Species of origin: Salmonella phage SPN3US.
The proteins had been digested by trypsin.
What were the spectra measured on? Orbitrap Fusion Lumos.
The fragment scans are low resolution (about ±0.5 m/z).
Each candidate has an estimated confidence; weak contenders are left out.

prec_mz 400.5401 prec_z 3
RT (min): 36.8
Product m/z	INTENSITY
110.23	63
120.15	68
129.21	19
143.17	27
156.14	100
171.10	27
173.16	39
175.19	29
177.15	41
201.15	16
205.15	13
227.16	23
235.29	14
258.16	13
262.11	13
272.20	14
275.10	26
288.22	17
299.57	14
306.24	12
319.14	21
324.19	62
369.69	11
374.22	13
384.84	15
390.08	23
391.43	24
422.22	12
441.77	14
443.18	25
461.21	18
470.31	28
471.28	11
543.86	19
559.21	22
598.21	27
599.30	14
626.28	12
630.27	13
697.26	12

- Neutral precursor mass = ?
  With 1.00728 as the proton mass, (m/z − 1.00728) × 3 = 1198.598 Da.

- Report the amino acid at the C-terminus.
  Histidine, written H.

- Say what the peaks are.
  * 156.14 = y1
* 120.15 = Imm-F
* 110.23 = Imm-H
* 324.19 = y3
* 171.10 = b2
* 598.21 = y5
* 143.17 = a2
* 443.18 = y4-H2O
* 227.16 = y2
* 543.86 = y10^2
* 461.21 = y4
* 384.84 = y7^2
* 441.77 = y8^2
* 299.57 = y5^2
* 697.26 = y6

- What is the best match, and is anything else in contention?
  1. LGFNAVHHPAH - 99%

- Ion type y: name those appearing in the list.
  y1, y2, y3, y4, y5, y6, y7, y8 and y10.

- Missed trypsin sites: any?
  No.

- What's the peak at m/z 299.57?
  The peak at m/z 299.57 is assigned to y5^2, which represents the last 5 residues (HHPAH), charge 2+.

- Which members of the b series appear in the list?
  b2.